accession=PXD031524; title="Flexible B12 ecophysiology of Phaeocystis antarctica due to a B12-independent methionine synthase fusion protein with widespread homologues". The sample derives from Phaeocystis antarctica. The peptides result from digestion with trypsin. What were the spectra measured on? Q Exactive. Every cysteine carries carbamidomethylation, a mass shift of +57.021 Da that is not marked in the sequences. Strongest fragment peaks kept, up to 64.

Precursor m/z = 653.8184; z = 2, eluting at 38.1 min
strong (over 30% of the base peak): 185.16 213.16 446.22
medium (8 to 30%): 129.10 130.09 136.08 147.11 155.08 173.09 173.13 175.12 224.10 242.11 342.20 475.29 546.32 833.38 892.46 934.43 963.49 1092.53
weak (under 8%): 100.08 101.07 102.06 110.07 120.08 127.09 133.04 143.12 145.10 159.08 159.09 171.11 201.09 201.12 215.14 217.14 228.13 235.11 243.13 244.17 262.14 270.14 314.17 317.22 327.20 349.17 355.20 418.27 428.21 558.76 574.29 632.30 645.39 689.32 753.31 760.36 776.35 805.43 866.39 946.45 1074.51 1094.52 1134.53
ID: ATSITGGSWPSDK
Confidence: very high
Close rivals: -
Mods: none | Monoisotopic mass: 1305.6201 Da | Intensity explained: 30% | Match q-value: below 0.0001 | Species: Phaeocystis antarctica | Order not shown by the fragments: A1-T2, S3-I4, G7-S8
Identified fragments:
ion	m/z
y1	147.11
y2	262.14
y3	349.17
y4	446.22
y5	632.30
y7	776.35
y8	833.38
y9	934.43
y11	1134.53
b2	173.09
y1-H2O	129.10
y1-NH3	130.09
y4-H2O	428.21
y11-H2O^2	558.76
b2-H2O	155.08
b3-H2O	242.11
b4-H2O	355.20
a2	145.10
imm(W)	159.09
Likely co-fragmented peptide: VIEASCVAGTGLK (2+), giving b2 213.16, y3 317.22, b3 342.20, y4 418.27, y5 475.29, y6 546.32, y7 645.39, y8 805.43, y9 892.46, y10 963.49, y11 1092.53